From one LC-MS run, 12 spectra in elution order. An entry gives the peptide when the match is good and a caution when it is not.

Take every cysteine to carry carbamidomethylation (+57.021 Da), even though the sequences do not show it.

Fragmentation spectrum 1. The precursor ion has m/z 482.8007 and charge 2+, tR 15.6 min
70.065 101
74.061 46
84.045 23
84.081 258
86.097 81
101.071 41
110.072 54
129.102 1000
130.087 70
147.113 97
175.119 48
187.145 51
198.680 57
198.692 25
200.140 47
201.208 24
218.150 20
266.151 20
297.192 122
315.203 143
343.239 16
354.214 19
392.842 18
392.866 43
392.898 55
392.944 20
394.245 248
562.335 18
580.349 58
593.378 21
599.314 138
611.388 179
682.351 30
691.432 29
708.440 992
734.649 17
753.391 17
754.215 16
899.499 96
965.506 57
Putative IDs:
1. KFLTRTAK - low, 45%
Fragment annotation: 74.061 is Imm-T; 84.081 is Imm-K-NH3; 86.097 is Imm-L/I; 129.102 is y1-H2O; 130.087 is y1-NH3; 147.113 is y1; 200.140 is y2-H2O; 218.150 is y2

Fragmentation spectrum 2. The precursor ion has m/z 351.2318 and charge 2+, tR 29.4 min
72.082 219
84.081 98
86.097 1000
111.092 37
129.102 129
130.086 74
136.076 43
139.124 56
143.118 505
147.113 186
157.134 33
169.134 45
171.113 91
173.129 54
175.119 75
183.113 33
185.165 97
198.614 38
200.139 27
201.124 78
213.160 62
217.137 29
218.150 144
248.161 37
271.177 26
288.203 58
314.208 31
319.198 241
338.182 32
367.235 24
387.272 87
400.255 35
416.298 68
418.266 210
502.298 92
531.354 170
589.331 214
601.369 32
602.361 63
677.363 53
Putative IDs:
1. GLIVTAK - high, 90%
Fragment annotation: 72.082 is Imm-V; 84.081 is Imm-K-NH3; 86.097 is Imm-L/I; 129.102 is y1-H2O; 130.086 is y1-NH3; 143.118 is a2; 147.113 is y1; 171.113 is b2; 185.165 is internal IV-CO; 200.139 is y2-H2O; 201.124 is y2-NH3; 213.160 is internal IV; 218.150 is y2; 314.208 is y6-NH3²⁺; 319.198 is y3; 400.255 is y4-H2O; 418.266 is y4; 531.354 is y5

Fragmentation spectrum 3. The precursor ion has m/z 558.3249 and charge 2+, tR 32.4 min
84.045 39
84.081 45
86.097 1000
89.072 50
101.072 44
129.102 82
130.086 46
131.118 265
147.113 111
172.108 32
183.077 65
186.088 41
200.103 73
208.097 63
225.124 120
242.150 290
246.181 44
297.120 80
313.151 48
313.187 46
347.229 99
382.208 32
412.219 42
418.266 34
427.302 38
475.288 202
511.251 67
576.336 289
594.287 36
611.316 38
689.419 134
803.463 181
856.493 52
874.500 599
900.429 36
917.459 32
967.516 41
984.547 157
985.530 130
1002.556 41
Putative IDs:
1. LQARCNILK - low, 50%
Fragment annotation: 84.045 is Imm-Q-NH3; 84.081 is Imm-K-NH3; 86.097 is Imm-L/I; 101.072 is Imm-Q; 129.102 is y1-H2O; 130.086 is y1-NH3; 147.113 is y1; 172.108 is internal QA-CO; 200.103 is internal QA; 225.124 is b2-NH3; 242.150 is b2; 313.187 is b3; 611.316 is b5-H2O; 803.463 is y6; 874.500 is y7; 985.530 is y8-NH3; 1002.556 is y8

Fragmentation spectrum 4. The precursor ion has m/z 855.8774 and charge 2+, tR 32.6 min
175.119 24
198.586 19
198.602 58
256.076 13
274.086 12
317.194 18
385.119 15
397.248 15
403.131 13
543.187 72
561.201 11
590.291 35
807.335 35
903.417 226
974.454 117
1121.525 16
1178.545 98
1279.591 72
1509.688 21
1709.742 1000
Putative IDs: none found

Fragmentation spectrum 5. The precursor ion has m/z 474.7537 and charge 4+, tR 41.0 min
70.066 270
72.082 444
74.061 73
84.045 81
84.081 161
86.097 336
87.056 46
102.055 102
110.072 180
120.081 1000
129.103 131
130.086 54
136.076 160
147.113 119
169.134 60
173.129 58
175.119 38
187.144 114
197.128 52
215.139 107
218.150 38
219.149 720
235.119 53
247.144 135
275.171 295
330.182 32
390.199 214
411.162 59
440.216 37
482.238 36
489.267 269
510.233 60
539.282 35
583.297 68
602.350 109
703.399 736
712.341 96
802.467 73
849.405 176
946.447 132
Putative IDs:
1. KLHNSGITVPHEFNFR - high, 90%
Fragment annotation: 70.066 is Imm-P; 72.082 is Imm-V; 74.061 is Imm-T; 84.045 is Imm-E-H2O; 84.081 is Imm-K-NH3; 86.097 is Imm-L/I; 87.056 is Imm-N; 102.055 is Imm-E; 110.072 is Imm-H; 120.081 is Imm-F; 169.134 is internal VP-CO; 175.119 is y1; 187.144 is internal IT-CO; 197.128 is internal VP; 215.139 is internal IT; 235.119 is internal PH; 247.144 is b4²⁺; 583.297 is y4; 712.341 is y5; 849.405 is y6; 946.447 is y7

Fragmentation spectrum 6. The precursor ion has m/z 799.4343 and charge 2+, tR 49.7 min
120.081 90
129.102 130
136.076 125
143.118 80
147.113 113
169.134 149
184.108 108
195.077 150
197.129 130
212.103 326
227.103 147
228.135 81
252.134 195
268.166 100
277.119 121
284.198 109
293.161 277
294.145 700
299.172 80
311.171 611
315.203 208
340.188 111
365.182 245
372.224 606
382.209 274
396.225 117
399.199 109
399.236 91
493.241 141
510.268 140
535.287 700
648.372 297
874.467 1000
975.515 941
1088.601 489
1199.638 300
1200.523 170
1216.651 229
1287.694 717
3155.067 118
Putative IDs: not identified

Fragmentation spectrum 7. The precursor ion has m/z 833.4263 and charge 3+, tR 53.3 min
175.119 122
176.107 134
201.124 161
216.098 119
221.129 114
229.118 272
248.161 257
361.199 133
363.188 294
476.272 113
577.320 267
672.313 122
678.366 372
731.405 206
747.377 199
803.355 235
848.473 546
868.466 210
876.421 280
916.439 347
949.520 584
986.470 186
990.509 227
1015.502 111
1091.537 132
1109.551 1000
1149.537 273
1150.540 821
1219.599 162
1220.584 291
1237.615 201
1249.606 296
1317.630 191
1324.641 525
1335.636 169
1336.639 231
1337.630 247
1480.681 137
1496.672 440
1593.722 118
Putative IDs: no confident match

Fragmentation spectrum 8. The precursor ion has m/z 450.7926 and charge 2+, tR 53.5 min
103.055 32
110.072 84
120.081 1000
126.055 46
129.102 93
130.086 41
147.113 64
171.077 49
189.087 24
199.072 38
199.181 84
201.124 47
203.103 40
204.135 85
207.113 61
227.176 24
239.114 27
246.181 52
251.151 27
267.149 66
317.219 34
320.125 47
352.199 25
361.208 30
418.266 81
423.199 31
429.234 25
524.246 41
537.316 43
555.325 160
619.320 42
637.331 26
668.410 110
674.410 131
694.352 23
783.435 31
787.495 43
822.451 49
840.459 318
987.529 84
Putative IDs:
1. ILSLIDVK - high, 85%
Fragment annotation: 129.102 is y1-H2O; 130.086 is y1-NH3; 147.113 is y1; 199.181 is a2; 227.176 is b2; 246.181 is y2; 361.208 is y3; 674.410 is y6; 787.495 is y7
Further peaks fit a co-eluting peptide: ESFFGDLHTLGK/3 at m/z 450.89, with 204.135 is y2; 317.219 is y3; 418.266 is y4; 555.325 is y5; 668.410 is y6; 783.435 is y7; 840.459 is y8; 987.529 is y9

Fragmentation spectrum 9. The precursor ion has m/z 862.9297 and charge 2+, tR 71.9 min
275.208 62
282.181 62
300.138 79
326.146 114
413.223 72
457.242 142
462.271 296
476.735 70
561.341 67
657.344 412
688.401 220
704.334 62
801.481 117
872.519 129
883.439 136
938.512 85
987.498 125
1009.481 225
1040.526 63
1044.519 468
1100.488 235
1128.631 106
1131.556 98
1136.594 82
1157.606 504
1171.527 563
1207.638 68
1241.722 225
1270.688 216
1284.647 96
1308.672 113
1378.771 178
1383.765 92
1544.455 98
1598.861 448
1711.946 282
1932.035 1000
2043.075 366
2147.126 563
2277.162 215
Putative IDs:
1. GEGVPAASGRTGDLYFK - very low, 35%
Fragment annotation: 457.242 is y3; 1040.526 is b12

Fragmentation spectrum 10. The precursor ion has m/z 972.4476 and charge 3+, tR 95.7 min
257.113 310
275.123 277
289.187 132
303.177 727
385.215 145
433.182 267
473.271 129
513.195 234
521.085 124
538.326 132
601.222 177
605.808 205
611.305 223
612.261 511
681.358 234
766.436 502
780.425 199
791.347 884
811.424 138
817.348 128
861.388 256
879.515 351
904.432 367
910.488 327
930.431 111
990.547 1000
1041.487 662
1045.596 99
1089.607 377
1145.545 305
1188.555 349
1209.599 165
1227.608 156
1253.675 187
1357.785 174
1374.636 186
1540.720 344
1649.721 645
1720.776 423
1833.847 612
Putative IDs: no confident match

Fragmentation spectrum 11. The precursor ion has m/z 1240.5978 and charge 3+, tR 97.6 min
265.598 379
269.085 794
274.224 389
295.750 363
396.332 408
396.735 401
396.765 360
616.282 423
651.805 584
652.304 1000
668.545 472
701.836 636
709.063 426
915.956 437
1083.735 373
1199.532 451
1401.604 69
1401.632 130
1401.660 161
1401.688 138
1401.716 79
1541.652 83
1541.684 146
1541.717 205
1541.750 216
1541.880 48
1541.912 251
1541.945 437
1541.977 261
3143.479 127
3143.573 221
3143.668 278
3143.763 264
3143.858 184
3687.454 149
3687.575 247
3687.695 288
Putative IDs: no peptide assigned

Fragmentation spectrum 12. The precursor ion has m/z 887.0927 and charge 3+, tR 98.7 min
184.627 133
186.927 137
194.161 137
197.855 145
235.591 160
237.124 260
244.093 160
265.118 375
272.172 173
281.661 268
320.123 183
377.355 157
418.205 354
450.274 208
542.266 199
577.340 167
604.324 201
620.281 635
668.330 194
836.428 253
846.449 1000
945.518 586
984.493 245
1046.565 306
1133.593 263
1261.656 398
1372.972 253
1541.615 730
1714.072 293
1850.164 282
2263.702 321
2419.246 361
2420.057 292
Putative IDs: none found

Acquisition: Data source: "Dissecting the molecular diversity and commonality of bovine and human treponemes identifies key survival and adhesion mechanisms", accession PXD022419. Conditions of this sample: organism: Treponema phagedenis; material: cell pellet. Cleaved with trypsin. The instrument was Q Exactive.